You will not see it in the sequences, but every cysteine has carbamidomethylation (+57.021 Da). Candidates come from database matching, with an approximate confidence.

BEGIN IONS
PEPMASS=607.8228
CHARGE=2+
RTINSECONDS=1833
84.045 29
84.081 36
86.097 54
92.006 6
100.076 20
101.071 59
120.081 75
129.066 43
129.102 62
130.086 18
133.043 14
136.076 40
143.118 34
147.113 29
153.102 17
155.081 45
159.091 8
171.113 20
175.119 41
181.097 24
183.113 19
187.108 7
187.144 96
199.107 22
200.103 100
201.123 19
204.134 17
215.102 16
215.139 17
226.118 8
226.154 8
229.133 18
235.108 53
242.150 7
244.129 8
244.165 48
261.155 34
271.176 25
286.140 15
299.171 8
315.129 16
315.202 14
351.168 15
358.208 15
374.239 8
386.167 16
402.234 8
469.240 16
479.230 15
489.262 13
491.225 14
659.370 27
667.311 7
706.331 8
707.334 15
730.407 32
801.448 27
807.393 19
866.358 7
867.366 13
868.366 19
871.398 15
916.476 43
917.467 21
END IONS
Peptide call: AGAVDAAGLSSAPK
Reliability: 0.99
Mods: none; Molecular formula: C51H87N15O19; Monoisotopic mass: 1213.6303 Da; Precursor mass error: +0.6 ppm; Bond coverage: 11 of 13; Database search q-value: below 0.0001; From protein: tRNA-binding domain-containing protein (PANT1444_LOCUS18764, A0A7S0I019); Protein's organism: Phaeocystis antarctica; Observed mass: 1213.631 Da; Residues the ladder does not order: A1-G2, G8-L9
Peak annotations:
m/z 147.113: y1
m/z 244.165: y2
m/z 315.202: y3
m/z 402.234: y4
m/z 489.262: y5
m/z 659.370: y7
m/z 730.407: y8
m/z 801.448: y9
m/z 916.476: y10
m/z 129.066: b2
m/z 200.103: b3
m/z 299.171: b4
m/z 129.102: y1-H2O
m/z 130.086: y1-NH3
m/z 226.154: y2-H2O
m/z 101.071: a2
m/z 271.176: a4
m/z 242.150: internal AGL
m/z 286.140: internal AVD
m/z 315.129: internal DAAG
m/z 84.081: imm(K-NH3)
m/z 86.097: imm(L/I)

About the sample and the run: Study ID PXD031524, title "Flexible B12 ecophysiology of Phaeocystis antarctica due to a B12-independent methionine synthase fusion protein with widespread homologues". The material is from Phaeocystis antarctica. The sample was digested using trypsin. Measurements were performed with Q Exactive as the instrument.